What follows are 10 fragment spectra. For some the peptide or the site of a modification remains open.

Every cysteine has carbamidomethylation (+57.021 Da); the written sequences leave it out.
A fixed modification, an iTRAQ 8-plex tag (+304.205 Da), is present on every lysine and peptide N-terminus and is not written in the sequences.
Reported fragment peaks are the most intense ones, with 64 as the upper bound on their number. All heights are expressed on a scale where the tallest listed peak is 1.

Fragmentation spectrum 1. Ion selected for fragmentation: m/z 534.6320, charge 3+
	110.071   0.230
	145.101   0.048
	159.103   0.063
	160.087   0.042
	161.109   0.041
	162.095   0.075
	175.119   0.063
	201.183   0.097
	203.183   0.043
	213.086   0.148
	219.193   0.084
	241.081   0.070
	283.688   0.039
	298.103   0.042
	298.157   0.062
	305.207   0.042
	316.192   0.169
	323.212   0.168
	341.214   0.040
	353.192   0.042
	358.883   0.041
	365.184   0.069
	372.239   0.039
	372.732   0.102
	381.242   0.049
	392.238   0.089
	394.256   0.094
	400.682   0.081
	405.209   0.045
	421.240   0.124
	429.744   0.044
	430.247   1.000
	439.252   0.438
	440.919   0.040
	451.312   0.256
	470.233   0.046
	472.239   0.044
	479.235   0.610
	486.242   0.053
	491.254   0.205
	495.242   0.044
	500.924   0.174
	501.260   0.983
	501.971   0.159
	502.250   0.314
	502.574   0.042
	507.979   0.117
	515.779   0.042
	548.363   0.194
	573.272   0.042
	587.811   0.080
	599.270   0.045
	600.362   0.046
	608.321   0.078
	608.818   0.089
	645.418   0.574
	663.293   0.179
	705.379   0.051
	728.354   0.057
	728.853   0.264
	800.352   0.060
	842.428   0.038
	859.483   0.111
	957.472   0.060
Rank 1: SRT[Phospho]LDPPK (0.90); alternatively S[Phospho]RTLDPPK (0.10)
These differ only in where the modification sits.
PTMs: phosphorylation on T3; Molecular formula: C53[13C]14H117N18[15N]2O22P; Theoretical neutral mass: 1600.8799 Da
Labelled peaks (top candidate): [(213.086, "internal DP"), (305.207, "tag ion"), (316.192, "b3-H3PO4(2+)"), (323.212, "y3(2+)"), (365.184, "b3(2+)"), (372.732, "b4-H3PO4(2+)"), (392.238, "b1"), (430.247, "b5-H3PO4(2+)"), (451.312, "y1"), (470.233, "b5-H2O(2+)"), (479.235, "b5(2+)"), (501.971, "precursor-H3PO4(3+)"), (548.363, "b2"), (645.418, "y3"), (842.428, "b4"), (859.483, "b5-H3PO4"), (957.472, "b5")]

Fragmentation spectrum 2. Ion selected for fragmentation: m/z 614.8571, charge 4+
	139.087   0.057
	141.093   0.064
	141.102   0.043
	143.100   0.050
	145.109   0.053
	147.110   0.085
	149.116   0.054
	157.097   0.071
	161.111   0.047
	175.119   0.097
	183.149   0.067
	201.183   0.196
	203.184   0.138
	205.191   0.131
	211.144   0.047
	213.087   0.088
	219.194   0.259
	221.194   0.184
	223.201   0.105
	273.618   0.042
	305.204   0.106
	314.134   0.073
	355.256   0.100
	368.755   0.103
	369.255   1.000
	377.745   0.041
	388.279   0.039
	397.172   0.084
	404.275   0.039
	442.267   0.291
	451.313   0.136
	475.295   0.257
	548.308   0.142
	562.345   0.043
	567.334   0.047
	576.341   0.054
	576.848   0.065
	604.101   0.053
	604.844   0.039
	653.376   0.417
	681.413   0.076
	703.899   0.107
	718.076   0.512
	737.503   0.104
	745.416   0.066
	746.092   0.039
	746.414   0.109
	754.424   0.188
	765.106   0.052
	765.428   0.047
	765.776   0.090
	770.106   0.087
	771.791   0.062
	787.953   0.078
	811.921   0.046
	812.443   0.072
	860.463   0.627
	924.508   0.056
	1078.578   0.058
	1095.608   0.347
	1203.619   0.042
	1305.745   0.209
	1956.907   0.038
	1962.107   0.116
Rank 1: KPDTTPLPDEFKR (0.99)
PTMs: only the fixed ones; Molecular formula: C90[13C]21H182N27[15N]3O31; Theoretical neutral mass: 2455.4203 Da
Labelled peaks: [(175.119, "y1"), (183.149, "internal PL-CO"), (211.144, "internal PL"), (213.087, "internal PD"), (314.134, "internal PDT"), (369.255, "b1(2+)"), (377.745, "y3(2+)"), (442.267, "y4(2+)"), (475.295, "b3(2+)"), (548.308, "y6(2+)"), (567.334, "b5-H2O(2+)"), (576.341, "b5(2+)"), (576.848, "b5(2+) iso1"), (604.844, "y7(2+)"), (653.376, "y8(2+)"), (681.413, "b7(2+)"), (703.899, "y9(2+)"), (737.503, "b1"), (745.416, "y10-H2O(2+)"), (754.424, "y10(2+)"), (811.921, "y11(2+)"), (860.463, "y12(2+)"), (1078.578, "y6-NH3"), (1095.608, "y6"), (1305.745, "y8")]

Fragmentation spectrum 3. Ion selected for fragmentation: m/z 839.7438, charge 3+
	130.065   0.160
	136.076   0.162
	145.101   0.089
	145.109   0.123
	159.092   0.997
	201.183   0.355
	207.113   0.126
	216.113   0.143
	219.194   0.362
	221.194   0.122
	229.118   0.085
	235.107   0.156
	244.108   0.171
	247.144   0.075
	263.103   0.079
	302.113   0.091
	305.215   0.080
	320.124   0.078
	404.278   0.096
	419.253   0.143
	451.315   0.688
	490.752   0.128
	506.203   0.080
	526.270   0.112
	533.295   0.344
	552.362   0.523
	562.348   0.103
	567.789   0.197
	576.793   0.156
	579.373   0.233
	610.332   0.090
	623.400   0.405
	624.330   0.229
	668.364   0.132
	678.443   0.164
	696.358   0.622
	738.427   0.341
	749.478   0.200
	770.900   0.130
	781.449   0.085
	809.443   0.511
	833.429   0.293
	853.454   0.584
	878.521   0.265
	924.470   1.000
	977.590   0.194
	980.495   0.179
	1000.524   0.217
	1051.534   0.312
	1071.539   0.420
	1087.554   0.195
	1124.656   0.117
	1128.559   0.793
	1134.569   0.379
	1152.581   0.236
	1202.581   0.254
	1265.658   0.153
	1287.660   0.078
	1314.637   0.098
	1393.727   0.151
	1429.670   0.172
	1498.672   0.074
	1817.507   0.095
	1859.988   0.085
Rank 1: NNYIDFGWDSFDDATK with an M+1 precursor (0.99)
PTMs: only the fixed ones; Molecular formula: C100[13C]14H162N26[15N]2O36; Theoretical neutral mass: 2515.2117 Da
Labelled peaks: [(136.076, "Imm-Y"), (159.092, "Imm-W"), (207.113, "internal SF-CO"), (216.113, "internal GW-CO"), (229.118, "internal ID"), (235.107, "internal SF"), (244.108, "internal GW"), (263.103, "internal DF"), (302.113, "internal WD"), (305.215, "tag ion"), (320.124, "internal DFG"), (419.253, "b1"), (451.315, "y1"), (506.203, "internal DFGW"), (533.295, "b2"), (552.362, "y2"), (623.400, "y3"), (668.364, "a3"), (696.358, "b3"), (738.427, "y4"), (781.449, "a4"), (809.443, "b4"), (853.454, "y5"), (924.470, "b5"), (1000.524, "y6"), (1071.539, "b6"), (1087.554, "y7"), (1128.559, "b7"), (1202.581, "y8"), (1314.637, "b8"), (1429.670, "b9"), (1498.672, "b10-H2O")]

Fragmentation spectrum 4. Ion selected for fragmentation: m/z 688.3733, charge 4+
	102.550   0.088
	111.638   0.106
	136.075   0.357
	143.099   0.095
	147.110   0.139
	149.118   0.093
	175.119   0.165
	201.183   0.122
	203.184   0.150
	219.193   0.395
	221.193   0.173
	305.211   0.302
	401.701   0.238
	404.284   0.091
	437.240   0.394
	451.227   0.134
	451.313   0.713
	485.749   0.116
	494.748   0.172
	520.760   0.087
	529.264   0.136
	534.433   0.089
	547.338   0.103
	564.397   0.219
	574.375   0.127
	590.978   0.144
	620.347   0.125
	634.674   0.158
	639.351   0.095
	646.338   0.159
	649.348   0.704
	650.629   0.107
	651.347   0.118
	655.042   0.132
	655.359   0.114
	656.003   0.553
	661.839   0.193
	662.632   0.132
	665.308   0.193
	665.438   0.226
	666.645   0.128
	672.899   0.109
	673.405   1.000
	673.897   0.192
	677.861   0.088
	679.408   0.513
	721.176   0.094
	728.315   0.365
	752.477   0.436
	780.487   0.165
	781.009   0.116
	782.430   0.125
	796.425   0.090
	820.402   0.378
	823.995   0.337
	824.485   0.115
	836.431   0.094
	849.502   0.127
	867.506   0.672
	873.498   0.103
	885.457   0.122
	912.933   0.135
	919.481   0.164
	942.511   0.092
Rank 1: NGS[Phospho]STSVSSFDKISTLK (0.40); alternatively NGSS[Phospho]TSVSSFDKISTLK (0.30); alternatively NGSST[Phospho]SVSSFDKISTLK (0.15); alternatively NGSSTS[Phospho]VSSFDKISTLK (0.10)
These differ only in where the modification sits.
Labelled peaks (top candidate): [(305.211, "tag ion"), (451.313, "y1"), (564.397, "y2"), (665.438, "y3"), (752.477, "y4"), (780.487, "y8(2+)"), (782.430, "internal SFDK"), (820.402, "b6-H3PO4"), (823.995, "y9(2+)"), (824.485, "y9(2+) iso1"), (867.506, "y10(2+)"), (919.481, "b7-H3PO4")]

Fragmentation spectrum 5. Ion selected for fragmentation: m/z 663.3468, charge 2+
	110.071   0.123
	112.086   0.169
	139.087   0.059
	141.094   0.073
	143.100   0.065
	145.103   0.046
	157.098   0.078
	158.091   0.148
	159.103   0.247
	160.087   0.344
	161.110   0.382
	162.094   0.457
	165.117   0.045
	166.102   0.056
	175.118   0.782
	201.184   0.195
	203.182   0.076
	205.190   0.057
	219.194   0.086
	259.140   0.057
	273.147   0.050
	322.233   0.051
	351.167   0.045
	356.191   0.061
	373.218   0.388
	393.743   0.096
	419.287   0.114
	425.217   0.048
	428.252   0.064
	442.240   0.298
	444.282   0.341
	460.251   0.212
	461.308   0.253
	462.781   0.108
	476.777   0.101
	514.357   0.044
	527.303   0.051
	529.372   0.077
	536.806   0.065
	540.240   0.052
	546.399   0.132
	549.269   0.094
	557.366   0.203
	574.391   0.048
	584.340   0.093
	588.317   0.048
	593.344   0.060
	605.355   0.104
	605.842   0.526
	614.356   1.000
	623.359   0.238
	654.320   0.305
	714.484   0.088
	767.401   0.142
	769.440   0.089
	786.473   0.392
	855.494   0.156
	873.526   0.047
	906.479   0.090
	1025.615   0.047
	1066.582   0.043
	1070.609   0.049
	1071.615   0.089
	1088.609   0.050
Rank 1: RIPDS[Phospho]PTR (0.99)
PTMs: phosphorylation on S5; Molecular formula: C46[13C]7H93N17[15N]O19P; Theoretical neutral mass: 1324.6807 Da
Labelled peaks: [(112.086, "Imm-R-NH3"), (158.091, "y1-NH3"), (175.118, "y1"), (259.140, "y2-NH3"), (356.191, "y3-NH3"), (373.218, "y3"), (393.743, "b4(2+)"), (428.252, "b5-H3PO4(2+)"), (442.240, "y4-H3PO4"), (461.308, "b1"), (476.777, "b6-H3PO4(2+)"), (527.303, "b7-H3PO4(2+)"), (546.399, "a2"), (557.366, "b2-NH3"), (574.391, "b2"), (614.356, "precursor-H3PO4(2+)"), (767.401, "y7-H3PO4"), (769.440, "b4-NH3"), (786.473, "b4"), (855.494, "b5-H3PO4")]

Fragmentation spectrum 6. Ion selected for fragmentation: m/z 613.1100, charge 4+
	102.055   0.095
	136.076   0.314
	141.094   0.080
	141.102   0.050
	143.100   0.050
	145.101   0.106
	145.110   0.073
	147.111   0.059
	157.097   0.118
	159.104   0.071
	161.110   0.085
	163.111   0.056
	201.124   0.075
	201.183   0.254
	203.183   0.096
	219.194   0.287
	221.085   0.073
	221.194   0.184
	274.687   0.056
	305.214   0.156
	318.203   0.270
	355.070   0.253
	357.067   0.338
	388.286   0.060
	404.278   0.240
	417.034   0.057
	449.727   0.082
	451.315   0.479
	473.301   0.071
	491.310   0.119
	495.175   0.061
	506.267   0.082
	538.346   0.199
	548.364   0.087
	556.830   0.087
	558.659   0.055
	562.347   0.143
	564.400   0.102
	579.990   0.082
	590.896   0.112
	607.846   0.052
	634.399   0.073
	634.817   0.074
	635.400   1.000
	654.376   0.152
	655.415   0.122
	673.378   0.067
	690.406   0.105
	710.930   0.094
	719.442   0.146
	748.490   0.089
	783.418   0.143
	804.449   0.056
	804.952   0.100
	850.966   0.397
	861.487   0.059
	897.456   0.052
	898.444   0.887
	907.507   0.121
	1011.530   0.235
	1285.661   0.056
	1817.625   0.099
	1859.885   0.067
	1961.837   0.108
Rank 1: VSYEDLQEKLPSK with an M+1 precursor (0.99)
PTMs: only the fixed ones; Molecular formula: C89[13C]21H182N25[15N]3O33; Theoretical neutral mass: 2447.4040 Da
Labelled peaks: [(102.055, "Imm-E"), (136.076, "Imm-Y"), (305.214, "tag ion"), (318.203, "y3(2+)"), (404.278, "b1"), (451.315, "y1"), (473.301, "b2-H2O"), (491.310, "b2"), (495.175, "internal SYED"), (538.346, "y2"), (562.347, "internal EK"), (590.896, "y5(2+)"), (635.400, "y3"), (654.376, "b3"), (655.415, "y6(2+)"), (690.406, "internal QEK"), (710.930, "y7-NH3(2+)"), (719.442, "y7(2+)"), (748.490, "y4"), (783.418, "b4"), (850.966, "b9(2+)"), (898.444, "b5"), (907.507, "b10(2+)"), (1011.530, "b6")]

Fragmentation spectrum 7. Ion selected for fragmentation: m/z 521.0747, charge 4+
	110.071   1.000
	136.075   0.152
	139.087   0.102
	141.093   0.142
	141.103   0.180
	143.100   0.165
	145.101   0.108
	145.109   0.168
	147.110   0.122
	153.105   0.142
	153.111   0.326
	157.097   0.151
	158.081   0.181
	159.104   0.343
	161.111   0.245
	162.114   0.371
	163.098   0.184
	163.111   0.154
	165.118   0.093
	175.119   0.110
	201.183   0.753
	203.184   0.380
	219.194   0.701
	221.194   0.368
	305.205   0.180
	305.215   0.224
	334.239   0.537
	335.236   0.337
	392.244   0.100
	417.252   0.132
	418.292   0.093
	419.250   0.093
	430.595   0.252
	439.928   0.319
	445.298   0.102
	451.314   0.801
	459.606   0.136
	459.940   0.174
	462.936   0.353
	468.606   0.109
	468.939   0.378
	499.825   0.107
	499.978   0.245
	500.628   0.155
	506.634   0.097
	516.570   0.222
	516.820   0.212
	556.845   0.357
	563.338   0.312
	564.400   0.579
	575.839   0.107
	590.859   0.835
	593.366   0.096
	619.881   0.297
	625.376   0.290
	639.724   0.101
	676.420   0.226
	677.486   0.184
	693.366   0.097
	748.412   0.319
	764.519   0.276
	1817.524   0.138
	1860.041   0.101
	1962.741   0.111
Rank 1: NTLDKHSIIK (0.99)
PTMs: only the fixed ones; Molecular formula: C72[13C]21H161N24[15N]3O25; Theoretical neutral mass: 2080.2773 Da
Labelled peaks: [(110.071, "Imm-H"), (305.215, "tag ion"), (419.250, "b1"), (439.928, "b6(3+)"), (445.298, "y6(3+)"), (451.314, "y1"), (468.939, "b7(3+)"), (506.634, "b8(3+)"), (516.570, "precursor-H2O(4+)"), (516.820, "precursor-NH3(4+)"), (564.400, "y2"), (590.859, "b5(2+)"), (677.486, "y3"), (748.412, "b4"), (764.519, "y4")]

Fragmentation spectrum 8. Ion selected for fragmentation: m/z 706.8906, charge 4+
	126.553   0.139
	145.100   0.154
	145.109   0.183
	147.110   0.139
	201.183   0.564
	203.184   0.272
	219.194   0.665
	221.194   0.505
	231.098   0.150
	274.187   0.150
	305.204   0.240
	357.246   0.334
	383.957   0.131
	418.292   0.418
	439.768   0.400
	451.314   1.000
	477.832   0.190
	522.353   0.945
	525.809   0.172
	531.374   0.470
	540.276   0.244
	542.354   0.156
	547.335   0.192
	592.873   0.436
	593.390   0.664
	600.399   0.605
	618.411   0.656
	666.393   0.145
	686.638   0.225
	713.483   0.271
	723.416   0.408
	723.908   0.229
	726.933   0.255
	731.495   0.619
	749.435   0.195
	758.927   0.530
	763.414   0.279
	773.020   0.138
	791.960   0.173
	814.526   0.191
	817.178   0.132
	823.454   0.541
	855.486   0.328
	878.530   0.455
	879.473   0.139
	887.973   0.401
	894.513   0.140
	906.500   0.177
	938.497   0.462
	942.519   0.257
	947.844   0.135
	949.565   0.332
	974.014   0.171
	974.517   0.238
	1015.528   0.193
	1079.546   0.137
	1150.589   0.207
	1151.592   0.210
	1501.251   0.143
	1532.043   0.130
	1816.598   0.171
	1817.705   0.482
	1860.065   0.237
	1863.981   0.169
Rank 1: LLSLM[Oxidation]ATEEANM[Oxidation]TEKAK (0.99)
PTMs: oxidation on M5 and oxidation on M12; Molecular formula: C100[13C]21H210N29[15N]3O39S2; Theoretical neutral mass: 2823.5490 Da
Labelled peaks: [(231.098, "internal TE"), (418.292, "b1"), (451.314, "y1"), (477.832, "y3(2+)"), (522.353, "y2"), (531.374, "b2"), (542.354, "y4(2+)"), (592.873, "y5(2+)"), (600.399, "b3-H2O"), (618.411, "b3"), (666.393, "y6(2+)"), (713.483, "b4-H2O"), (723.416, "y7(2+)"), (723.908, "y7(2+) iso1"), (726.933, "y8-CH4SO(2+)"), (731.495, "b4"), (758.927, "y8(2+)"), (814.526, "b5-CH4SO"), (823.454, "y9(2+)"), (878.530, "b5"), (887.973, "y10(2+)"), (906.500, "y11-CH4SO(2+)"), (938.497, "y11(2+)"), (949.565, "b6"), (974.014, "y12(2+)"), (974.517, "y12(2+) iso1")]

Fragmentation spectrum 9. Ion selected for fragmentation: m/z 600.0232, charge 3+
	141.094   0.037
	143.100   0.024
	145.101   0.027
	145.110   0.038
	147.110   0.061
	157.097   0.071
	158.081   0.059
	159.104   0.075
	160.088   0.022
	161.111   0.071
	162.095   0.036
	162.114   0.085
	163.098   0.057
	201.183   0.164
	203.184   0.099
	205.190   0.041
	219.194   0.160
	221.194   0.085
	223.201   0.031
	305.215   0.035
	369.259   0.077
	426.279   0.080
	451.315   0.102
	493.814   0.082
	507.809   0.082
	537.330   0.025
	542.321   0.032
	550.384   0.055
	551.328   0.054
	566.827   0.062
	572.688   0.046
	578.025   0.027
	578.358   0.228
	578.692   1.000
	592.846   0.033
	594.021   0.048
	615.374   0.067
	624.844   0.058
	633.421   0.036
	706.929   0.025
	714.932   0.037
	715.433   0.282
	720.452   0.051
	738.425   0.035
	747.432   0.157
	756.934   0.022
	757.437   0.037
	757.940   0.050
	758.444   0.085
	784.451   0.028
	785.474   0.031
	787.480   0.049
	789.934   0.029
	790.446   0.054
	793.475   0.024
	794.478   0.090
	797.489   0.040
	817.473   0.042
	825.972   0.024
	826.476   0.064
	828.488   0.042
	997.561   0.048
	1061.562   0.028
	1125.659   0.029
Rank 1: unknown

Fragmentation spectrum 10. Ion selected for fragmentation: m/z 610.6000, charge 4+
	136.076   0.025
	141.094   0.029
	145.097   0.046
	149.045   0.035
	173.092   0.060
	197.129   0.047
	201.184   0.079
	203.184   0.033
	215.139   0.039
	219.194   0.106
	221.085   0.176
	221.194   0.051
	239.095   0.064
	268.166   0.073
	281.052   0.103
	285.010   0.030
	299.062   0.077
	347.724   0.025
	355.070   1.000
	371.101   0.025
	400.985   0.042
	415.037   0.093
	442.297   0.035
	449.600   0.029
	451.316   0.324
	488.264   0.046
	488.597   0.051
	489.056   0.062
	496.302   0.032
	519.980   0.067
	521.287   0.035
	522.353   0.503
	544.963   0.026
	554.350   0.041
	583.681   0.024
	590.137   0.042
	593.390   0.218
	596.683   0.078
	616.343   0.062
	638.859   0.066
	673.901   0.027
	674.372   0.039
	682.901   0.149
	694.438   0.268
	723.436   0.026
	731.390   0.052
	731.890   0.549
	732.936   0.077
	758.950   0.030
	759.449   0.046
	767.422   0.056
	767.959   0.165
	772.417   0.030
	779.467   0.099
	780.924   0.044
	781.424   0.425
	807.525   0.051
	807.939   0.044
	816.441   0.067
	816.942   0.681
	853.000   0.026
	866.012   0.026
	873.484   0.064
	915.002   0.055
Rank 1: TKSS[Phospho]LAADVAITAAK (0.50); alternatively TKS[Phospho]SLAADVAITAAK (0.30); alternatively T[Phospho]KSSLAADVAITAAK (0.15)
These differ only in where the modification sits.
Labelled peaks (top candidate): [(145.097, "internal TA-CO"), (173.092, "internal TA"), (197.129, "internal IT-H2O"), (215.139, "internal IT"), (347.724, "y4(2+)"), (451.316, "y1"), (522.353, "y2"), (554.350, "b5-H3PO4(2+)"), (593.390, "y3"), (638.859, "b6(2+)"), (674.372, "b7(2+)"), (682.901, "b8-H3PO4(2+)"), (694.438, "y4"), (731.890, "b8(2+)"), (767.959, "b10-H3PO4(2+)"), (772.417, "b9-H2O(2+)"), (781.424, "b9(2+)"), (807.525, "y5"), (807.939, "b10-H2O(2+)"), (816.942, "b10(2+)"), (873.484, "b11(2+)"), (915.002, "b12-H2O(2+)")]

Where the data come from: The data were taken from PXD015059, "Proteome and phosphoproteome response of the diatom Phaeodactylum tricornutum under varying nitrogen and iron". Taxon: Phaeodactylum tricornutum. The mass spectrometer was LTQ Orbitrap Velos.